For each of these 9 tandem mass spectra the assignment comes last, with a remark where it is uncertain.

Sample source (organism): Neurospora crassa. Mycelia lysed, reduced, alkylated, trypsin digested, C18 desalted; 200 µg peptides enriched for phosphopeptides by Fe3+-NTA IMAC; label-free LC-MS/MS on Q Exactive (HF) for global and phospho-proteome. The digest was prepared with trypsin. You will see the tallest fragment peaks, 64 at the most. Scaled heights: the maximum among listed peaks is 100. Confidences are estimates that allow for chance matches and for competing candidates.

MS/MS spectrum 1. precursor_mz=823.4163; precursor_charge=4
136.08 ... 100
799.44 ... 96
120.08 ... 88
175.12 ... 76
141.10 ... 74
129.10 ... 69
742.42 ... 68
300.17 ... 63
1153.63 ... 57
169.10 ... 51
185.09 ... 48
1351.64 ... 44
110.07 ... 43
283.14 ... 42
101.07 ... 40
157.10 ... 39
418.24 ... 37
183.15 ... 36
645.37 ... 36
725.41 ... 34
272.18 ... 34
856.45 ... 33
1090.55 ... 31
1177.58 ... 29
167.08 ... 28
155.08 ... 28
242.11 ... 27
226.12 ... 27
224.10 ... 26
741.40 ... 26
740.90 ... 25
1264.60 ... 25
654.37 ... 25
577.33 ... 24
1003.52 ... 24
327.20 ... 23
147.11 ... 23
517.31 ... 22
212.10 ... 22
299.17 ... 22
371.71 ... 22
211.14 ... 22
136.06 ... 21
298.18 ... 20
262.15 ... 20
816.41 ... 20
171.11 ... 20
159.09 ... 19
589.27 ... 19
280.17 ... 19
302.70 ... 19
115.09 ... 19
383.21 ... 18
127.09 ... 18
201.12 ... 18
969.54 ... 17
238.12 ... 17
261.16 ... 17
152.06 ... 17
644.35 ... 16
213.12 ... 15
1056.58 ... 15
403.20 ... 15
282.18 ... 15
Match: IWMSAINPASFAS(+79.97)PTLGLQAPSGIGPGAVGVSR via the M+1 peak (65%); alternatively IWMSAINPAS(+79.97)FASPTLGLQAPSGIGPGAVGVSR via the M+1 peak (15%); alternatively IWMSAINPASFASPT(+79.97)LGLQAPSGIGPGAVGVSR via the M+1 peak (5%)
Localization is not certain.
Peaks accounted for for the first candidate:
* 101.07 = Q immonium
* 120.08 = F immonium
* 159.09 = W immonium
* 175.12 = y1
* 212.10 = internal GPG
* 224.10 = internal PSG-H2O
* 226.12 = internal PGA
* 242.11 = internal PSG
* 262.15 = y2
* 272.18 = a2
* 283.14 = internal NPA
* 299.17 = internal AIN
* 300.17 = b2
* 327.20 = internal AVGV
* 371.71 = y8++
* 403.20 = internal MSAI
* 418.24 = y4
* 517.31 = y5
* 577.33 = y13++
* 645.37 = y7
* 742.42 = y8
* 799.44 = y9
* 816.41 = b7
* 969.54 = y11
* 1056.58 = y12
* 1153.63 = y13

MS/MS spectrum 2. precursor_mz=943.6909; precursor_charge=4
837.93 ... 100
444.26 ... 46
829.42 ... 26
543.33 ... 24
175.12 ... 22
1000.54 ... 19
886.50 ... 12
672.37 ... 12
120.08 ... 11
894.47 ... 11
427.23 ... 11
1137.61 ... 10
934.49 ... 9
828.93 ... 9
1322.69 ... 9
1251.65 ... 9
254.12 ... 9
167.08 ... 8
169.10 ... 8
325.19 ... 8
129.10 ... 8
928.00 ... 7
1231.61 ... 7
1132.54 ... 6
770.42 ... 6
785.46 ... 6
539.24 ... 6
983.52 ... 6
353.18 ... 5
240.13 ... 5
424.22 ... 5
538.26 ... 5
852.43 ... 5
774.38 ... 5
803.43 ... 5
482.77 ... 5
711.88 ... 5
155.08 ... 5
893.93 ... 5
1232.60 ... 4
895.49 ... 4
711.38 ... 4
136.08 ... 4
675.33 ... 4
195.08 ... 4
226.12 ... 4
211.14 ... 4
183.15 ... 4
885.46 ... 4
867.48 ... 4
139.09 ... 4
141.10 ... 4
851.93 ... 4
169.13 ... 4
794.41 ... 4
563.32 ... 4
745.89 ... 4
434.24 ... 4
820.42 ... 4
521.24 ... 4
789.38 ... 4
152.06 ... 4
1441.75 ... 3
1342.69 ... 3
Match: FLPSGSQQTNDTSSYFPRGSLTNS(+79.97)PGPPPGLVGGDR via the M+1 peak (20%); alternatively FLPSGSQQTNDTSSY(+79.97)FPRGSLTNSPGPPPGLVGGDR via the M+1 peak (10%); alternatively anything else (70%)
Localization is not certain.
Peaks accounted for for the first candidate:
* 120.08 = F immonium
* 136.08 = Y immonium
* 175.12 = y1
* 427.23 = b4-H2O
* 434.24 = y9++
* 482.77 = y10++
* 770.42 = y8
* 774.38 = y22+++
* 867.48 = y9

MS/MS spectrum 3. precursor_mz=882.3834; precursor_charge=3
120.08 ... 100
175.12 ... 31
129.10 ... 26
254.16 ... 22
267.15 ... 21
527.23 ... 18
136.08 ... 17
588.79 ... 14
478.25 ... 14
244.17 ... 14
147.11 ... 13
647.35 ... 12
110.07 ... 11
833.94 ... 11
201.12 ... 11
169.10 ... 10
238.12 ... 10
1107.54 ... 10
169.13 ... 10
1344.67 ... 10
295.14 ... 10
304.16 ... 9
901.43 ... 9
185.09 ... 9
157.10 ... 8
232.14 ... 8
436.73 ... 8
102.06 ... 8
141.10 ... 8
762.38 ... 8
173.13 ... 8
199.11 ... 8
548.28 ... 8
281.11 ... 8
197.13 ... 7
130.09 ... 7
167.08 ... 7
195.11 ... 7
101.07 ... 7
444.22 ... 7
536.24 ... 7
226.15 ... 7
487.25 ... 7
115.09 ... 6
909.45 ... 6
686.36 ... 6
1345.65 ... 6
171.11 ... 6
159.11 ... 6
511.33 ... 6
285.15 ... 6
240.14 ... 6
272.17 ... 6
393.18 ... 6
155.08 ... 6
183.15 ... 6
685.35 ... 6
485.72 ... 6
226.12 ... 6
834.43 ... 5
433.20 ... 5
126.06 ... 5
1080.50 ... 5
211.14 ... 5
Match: RPS(+79.97)LNHANTMPAS(+79.97)PTFDVAASGSR via the M+1 peak (95%)
Molecular formula: C104H168N34O41P2S | Explained intensity: 46% | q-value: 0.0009
Peaks accounted for:
* 110.07 = H immonium
* 120.08 = F immonium
* 141.10 = internal PA-CO
* 169.10 = internal PA
* 171.11 = internal VA
* 175.12 = y1
* 199.11 = internal PT
* 254.16 = b2
* 393.18 = b6++
* 436.73 = b8-H3PO4++
* 485.72 = b8++
* 487.25 = b9-H3PO4++
* 527.23 = b9-H2O++
* 536.24 = b9++
* 548.28 = y6
* 588.79 = y12-H3PO4++
* 647.35 = y7
* 762.38 = y8
* 909.45 = y9
* 1107.54 = y11
* 1344.67 = y14-H3PO4

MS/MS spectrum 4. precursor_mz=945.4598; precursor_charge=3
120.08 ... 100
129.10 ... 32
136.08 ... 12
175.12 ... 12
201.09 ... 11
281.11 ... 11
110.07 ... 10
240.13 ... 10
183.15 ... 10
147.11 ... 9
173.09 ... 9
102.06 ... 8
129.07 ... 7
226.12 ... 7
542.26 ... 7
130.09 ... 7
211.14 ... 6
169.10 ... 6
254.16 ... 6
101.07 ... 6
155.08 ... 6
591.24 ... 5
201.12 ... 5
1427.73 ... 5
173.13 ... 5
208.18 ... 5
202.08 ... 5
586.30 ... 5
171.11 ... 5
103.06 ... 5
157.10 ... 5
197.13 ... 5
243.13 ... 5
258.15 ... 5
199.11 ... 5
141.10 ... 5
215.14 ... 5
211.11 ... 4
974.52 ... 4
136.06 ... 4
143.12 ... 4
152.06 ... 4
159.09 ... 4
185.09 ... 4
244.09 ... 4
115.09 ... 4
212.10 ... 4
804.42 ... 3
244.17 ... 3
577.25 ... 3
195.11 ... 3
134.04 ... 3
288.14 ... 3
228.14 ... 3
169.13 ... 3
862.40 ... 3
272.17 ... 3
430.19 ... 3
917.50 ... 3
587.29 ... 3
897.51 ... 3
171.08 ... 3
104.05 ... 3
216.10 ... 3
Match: NSAGSIVSIERS(+79.97)PYDLFLTSQALER via the M+1 peak (20%); alternatively NSAGS(+79.97)IVSIERSPYDLFLTSQALER via the M+1 peak (10%); alternatively NSAGSIVS(+79.97)IERSPYDLFLTSQALER via the M+1 peak (5%); alternatively anything else (65%)
Localization is not certain.
Peaks accounted for for the first candidate:
* 101.07 = Q immonium
* 102.06 = E immonium
* 120.08 = F immonium
* 136.08 = Y immonium
* 175.12 = y1
* 202.08 = b2
* 216.10 = internal SAG
* 240.13 = internal GSI-H2O
* 258.15 = internal GSI
* 804.42 = y7
* 917.50 = y8

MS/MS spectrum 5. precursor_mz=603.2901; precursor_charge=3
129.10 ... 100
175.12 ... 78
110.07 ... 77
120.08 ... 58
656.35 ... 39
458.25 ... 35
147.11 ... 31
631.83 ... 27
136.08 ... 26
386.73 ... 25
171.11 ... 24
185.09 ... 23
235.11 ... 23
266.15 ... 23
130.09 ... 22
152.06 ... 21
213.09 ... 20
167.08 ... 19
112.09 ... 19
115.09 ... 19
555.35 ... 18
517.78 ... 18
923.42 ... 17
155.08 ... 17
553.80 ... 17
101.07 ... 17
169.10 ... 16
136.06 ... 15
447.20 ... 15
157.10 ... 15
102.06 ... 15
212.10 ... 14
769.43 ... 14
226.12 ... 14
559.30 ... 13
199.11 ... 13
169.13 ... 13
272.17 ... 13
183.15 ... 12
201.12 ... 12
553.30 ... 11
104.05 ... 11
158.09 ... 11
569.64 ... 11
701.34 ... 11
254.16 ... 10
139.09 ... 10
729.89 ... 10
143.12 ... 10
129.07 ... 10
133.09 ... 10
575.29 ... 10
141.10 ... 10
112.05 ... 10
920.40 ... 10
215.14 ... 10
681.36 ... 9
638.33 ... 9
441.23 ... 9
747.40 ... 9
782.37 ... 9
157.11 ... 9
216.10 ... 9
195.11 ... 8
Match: QSS(+79.97)SSRLPDLPTPWR via the M+1 peak (45%); alternatively QSSSS(+79.97)RLPDLPTPWR via the M+1 peak (25%); alternatively QSSS(+79.97)SRLPDLPTPWR via the M+1 peak (20%)
Localization is not certain.
Peaks accounted for for the first candidate:
* 101.07 = a1
* 112.09 = R-NH3 immonium
* 157.11 = y1-H2O
* 158.09 = y1-NH3
* 175.12 = y1
* 216.10 = b2
* 441.23 = y3-NH3
* 458.25 = y3
* 559.30 = y4
* 638.33 = y5-H2O
* 656.35 = y5
* 747.40 = y13-H3PO4++
* 769.43 = y6

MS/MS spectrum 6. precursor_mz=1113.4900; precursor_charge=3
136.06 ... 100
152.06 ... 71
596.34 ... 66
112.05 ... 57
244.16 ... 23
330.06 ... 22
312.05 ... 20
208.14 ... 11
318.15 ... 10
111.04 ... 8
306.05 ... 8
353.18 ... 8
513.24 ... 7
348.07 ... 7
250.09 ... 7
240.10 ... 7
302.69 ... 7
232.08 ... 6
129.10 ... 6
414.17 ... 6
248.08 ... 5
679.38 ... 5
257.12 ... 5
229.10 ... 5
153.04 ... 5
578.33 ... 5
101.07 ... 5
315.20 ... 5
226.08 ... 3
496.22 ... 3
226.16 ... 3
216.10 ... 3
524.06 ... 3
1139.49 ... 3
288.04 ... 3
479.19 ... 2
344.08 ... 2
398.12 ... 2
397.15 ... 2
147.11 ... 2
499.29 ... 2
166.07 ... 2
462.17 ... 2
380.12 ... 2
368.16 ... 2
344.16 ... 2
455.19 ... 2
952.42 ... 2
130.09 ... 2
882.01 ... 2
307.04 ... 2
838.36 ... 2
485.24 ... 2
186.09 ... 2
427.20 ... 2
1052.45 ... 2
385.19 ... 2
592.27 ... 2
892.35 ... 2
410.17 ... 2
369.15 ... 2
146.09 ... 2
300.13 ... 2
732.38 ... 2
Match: ANNNVNNNAGNNSATQSQQQQSTSST(+79.97)PPSAPK via the M+2 peak (70%); alternatively ANNNVNNNAGNNSATQSQQQQSTSS(+79.97)TPPSAPK via the M+2 peak (5%); alternatively ANNNVNNNAGNNSATQSQQQQSTS(+79.97)STPPSAPK via the M+2 peak (5%); alternatively anything else (20%)
Localization is not certain.
Peaks accounted for for the first candidate:
* 101.07 = Q immonium
* 129.10 = y1-H2O
* 130.09 = y1-NH3
* 147.11 = y1
* 186.09 = b2
* 226.16 = y2-H2O
* 244.16 = y2
* 300.13 = b3
* 315.20 = y3
* 344.16 = internal QSQ
* 353.18 = internal PPSA
* 397.15 = b4-NH3
* 414.17 = b4
* 485.24 = a5
* 496.22 = b5-NH3
* 499.29 = y5
* 513.24 = b5
* 578.33 = y6-H2O
* 596.34 = y6
* 679.38 = y7-H3PO4
* 1139.49 = y11

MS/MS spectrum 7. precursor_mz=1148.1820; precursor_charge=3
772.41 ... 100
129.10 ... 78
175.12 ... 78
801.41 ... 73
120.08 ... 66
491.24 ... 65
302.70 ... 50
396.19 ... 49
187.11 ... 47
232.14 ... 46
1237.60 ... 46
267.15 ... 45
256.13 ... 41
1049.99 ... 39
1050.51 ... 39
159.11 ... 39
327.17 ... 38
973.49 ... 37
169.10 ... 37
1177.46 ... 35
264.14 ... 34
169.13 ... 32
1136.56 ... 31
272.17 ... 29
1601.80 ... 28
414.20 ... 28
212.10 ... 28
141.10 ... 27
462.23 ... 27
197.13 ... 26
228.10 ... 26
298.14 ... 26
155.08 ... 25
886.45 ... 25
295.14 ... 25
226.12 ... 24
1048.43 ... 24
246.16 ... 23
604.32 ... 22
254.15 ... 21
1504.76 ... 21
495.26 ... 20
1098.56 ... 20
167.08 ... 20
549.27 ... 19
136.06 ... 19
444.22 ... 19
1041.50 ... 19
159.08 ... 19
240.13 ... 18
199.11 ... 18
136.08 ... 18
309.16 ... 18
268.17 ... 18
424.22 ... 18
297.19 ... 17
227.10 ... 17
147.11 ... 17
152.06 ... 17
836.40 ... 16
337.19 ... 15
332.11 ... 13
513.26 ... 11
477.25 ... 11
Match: SVS(+79.97)ASVGPVAEGDESADNSPPGLTYSNPAINMAR via the M+2 peak (30%); alternatively SVSASVGPVAEGDESADNS(+79.97)PPGLTYSNPAINMAR via the M+2 peak (20%); alternatively S(+79.97)VSASVGPVAEGDESADNSPPGLTYSNPAINMAR via the M+2 peak (20%); alternatively SVSAS(+79.97)VGPVAEGDESADNSPPGLTYSNPAINMAR via the M+2 peak (15%); alternatively anything else (15%)
Localization is not certain.
Peaks accounted for for the first candidate:
* 136.08 = Y immonium
* 155.08 = internal GP
* 159.08 = internal AS
* 159.11 = a2
* 169.10 = b2-H2O
* 169.13 = internal PV-CO
* 175.12 = y1
* 187.11 = b2
* 197.13 = internal PV
* 212.10 = internal NP
* 246.16 = y2
* 254.15 = internal VGP
* 256.13 = b3-H3PO4
* 268.17 = internal PVA
* 327.17 = b4-H3PO4
* 396.19 = internal NSPP
* 414.20 = b5-H3PO4
* 491.24 = y4
* 513.26 = b6-H3PO4
* 604.32 = y5
* 772.41 = y7
* 801.41 = y15++
* 836.40 = y16-NH3++
* 886.45 = y8
* 973.49 = y9
* 1136.56 = y10
* 1237.60 = y11
* 1504.76 = y14
* 1601.80 = y15

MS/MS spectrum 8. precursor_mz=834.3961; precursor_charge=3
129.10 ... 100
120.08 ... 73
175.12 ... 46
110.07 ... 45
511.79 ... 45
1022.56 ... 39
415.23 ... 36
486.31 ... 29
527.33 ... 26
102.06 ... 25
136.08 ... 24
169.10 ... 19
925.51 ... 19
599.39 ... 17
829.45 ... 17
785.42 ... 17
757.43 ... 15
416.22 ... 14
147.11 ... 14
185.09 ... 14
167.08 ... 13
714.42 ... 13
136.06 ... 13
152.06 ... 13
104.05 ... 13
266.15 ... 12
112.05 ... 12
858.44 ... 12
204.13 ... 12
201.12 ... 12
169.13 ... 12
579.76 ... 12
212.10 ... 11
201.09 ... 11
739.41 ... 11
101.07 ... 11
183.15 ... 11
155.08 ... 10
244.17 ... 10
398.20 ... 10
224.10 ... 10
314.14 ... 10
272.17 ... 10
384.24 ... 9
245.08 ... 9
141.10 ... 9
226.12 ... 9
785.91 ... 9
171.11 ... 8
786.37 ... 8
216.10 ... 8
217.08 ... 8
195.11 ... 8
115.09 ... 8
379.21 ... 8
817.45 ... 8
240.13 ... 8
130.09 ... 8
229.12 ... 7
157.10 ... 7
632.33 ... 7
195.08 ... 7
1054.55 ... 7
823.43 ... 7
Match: GSPPSSVS(+79.97)PVSMHFPPAPTTPVSR via the M+2 peak (25%); alternatively GS(+79.97)PPSSVSPVSMHFPPAPTTPVSR via the M+2 peak (15%); alternatively GSPPSSVSPVS(+79.97)MHFPPAPTTPVSR via the M+2 peak (5%); alternatively GSPPSS(+79.97)VSPVSMHFPPAPTTPVSR via the M+2 peak (5%); alternatively anything else (50%)
Localization is not certain.
Peaks accounted for for the first candidate:
* 104.05 = M immonium
* 110.07 = H immonium
* 120.08 = F immonium
* 175.12 = y1
* 224.10 = b3-H2O
* 266.15 = internal PPA
* 379.21 = y7++
* 511.79 = y10++
* 739.41 = y7-H2O
* 757.43 = y7
* 925.51 = y9
* 1022.56 = y10

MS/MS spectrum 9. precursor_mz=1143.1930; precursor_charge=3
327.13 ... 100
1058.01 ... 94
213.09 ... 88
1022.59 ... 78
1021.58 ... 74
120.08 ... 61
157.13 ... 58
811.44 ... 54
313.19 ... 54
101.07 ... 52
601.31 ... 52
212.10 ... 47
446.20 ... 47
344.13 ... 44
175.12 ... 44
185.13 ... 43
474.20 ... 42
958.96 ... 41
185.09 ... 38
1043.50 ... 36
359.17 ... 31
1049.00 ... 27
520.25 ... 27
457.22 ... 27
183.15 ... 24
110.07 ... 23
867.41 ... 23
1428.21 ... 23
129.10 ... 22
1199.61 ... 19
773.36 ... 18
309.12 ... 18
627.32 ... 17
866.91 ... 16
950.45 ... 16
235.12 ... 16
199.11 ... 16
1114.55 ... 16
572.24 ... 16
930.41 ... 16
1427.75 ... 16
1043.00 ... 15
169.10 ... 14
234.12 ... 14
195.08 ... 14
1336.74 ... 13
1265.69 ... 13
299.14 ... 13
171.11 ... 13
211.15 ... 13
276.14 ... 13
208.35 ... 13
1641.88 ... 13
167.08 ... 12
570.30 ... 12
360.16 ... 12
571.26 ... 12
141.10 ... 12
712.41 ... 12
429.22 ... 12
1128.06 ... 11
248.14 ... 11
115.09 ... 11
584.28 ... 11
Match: DPNFPDMLLGLPTPSPGFVGASMGRPSS(+79.97)SGSNR via the M+2 peak (40%); alternatively DPNFPDMLLGLPTPSPGFVGASMGRPS(+79.97)SSGSNR via the M+2 peak (40%); alternatively DPNFPDMLLGLPTPSPGFVGAS(+79.97)MGRPSSSGSNR via the M+2 peak (5%); alternatively anything else (15%)
Localization is not certain.
Peaks accounted for for the first candidate:
* 120.08 = F immonium
* 171.11 = internal LG
* 175.12 = y1
* 183.15 = internal LP-CO
* 185.09 = a2
* 195.08 = b2-H2O
* 199.11 = internal PT
* 211.15 = internal LP
* 212.10 = internal PN
* 213.09 = b2
* 299.14 = a3
* 309.12 = b3-H2O
* 327.13 = b3
* 344.13 = y6++
* 359.17 = y3-NH3
* 360.16 = internal DML
* 446.20 = a4
* 474.20 = b4
* 520.25 = y5
* 570.30 = internal PDMLL
* 571.26 = b5
* 627.32 = internal PDMLLG
* 773.36 = y8-H3PO4
* 866.91 = y18-H3PO4++
* 867.41 = y18-H3PO4++ M+1
* 930.41 = b8
* 958.96 = y20-H3PO4++
* 1043.50 = b9
* 1058.01 = y22-H3PO4++
* 1114.55 = y23-H3PO4++
* 1199.61 = y25-H3PO4++